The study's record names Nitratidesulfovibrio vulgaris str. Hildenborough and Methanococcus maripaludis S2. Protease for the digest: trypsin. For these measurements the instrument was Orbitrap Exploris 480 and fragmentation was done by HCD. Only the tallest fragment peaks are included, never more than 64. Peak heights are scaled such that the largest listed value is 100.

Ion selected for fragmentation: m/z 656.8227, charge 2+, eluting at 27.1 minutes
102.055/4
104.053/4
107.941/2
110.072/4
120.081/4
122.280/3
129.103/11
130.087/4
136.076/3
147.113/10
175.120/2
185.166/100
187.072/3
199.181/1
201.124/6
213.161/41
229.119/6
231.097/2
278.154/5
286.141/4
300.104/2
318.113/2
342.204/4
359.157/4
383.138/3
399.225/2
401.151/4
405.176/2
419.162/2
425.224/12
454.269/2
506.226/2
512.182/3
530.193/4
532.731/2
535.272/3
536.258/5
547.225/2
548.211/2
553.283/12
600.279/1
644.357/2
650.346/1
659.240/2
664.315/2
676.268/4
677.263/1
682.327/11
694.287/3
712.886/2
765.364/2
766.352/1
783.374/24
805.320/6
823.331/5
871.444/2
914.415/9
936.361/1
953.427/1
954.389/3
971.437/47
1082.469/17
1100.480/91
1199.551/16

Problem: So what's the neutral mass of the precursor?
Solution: 1311.631 Da [(m/z − 1.00728) × 2].

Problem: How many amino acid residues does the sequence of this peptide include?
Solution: Length: 11 residues.

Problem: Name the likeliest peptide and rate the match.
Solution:
* IVEGMTEQFMK [99%]

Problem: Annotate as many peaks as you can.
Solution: immonium E (102.06); immonium M (104.05); immonium F (120.08); y1-H2O (129.10); y1-NH3 (130.09); y1 (147.11); a2 (185.17); internal EG (187.07); internal VE-CO (201.12); b2 (213.16); internal VE (229.12); internal TE (231.10); y2 (278.15); internal VEG (286.14); internal EGM-H2O (300.10); internal EGM (318.11); b3 (342.20); internal TEQ (359.16); b4 (399.23); internal EQF (405.18); internal EGMT (419.16); y3 (425.22); internal TEQF (506.23); y4-H2O (535.27); y4-NH3 (536.26); y4 (553.28); y10²⁺ (600.28); y5-H2O (664.32); y5 (682.33); y6-H2O (765.36); y6-NH3 (766.35); y6 (783.37); y7 (914.42); y8-H2O (953.43); y8 (971.44); y9-H2O (1082.47); y9 (1100.48); y10 (1199.55)

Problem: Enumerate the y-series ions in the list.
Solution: y1, y2, y3, y4, y5, y6, y7, y8, y9 and y10.

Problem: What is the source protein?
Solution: ABC transporter, periplasmic substrate-binding protein (DVU_3162, Q725I7, Nitratidesulfovibrio vulgaris), residues 47 to 57.